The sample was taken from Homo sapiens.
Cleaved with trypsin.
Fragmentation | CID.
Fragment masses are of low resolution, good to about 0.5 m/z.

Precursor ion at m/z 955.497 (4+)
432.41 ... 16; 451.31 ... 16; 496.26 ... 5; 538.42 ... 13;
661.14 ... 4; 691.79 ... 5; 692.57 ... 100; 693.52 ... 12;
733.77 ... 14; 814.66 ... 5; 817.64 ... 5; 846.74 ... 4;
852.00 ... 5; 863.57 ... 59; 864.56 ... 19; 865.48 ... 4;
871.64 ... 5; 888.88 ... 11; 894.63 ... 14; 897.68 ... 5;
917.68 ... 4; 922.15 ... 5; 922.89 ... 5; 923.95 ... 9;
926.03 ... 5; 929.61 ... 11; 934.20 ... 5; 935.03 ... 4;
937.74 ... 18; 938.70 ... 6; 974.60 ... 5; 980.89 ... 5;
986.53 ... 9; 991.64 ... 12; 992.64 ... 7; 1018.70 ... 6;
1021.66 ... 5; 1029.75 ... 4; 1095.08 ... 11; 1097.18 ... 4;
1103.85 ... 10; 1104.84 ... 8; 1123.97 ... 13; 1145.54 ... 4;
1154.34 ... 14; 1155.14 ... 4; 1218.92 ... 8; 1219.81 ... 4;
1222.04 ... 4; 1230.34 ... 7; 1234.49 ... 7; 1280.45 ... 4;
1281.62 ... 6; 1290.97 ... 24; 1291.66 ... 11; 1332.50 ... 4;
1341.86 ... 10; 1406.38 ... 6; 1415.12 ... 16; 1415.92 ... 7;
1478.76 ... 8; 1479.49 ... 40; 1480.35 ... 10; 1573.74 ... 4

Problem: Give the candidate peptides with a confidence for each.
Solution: [TMTpro]-AGEM[Oxidation]ELK[TMTpro]PFNGEDYTC[Carbamidomethyl]ITFQPDLSK[TMTpro], very high, 99%

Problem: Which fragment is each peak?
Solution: 432.41 [y5²⁺] | 451.31 [y1] | 538.42 [y2] | 692.57 [b7²⁺] | 814.66 [b9²⁺] | 863.57 [y5] | 864.56 [y5 isotope] | 871.64 [b10²⁺] | 888.88 [y12²⁺] | 937.74 [y13-H2O²⁺] | 974.60 [y6-NH3] | 991.64 [y6] | 992.64 [y6 isotope] | 1103.85 [b14²⁺] | 1154.34 [b15²⁺] | 1218.92 [y18²⁺] | 1290.97 [b17²⁺] | 1415.12 [b19²⁺] | 1478.76 [b20²⁺]

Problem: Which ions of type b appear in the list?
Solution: b7, b9, b10, b14, b15, b17, b19 and b20.

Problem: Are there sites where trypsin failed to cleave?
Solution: Zero.

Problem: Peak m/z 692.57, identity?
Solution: It is b7²⁺ at m/z 692.57: the first 7 residues (AGEMELK), charge 2+.

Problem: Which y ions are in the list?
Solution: y1, y2, y5, y6, y12 and y18.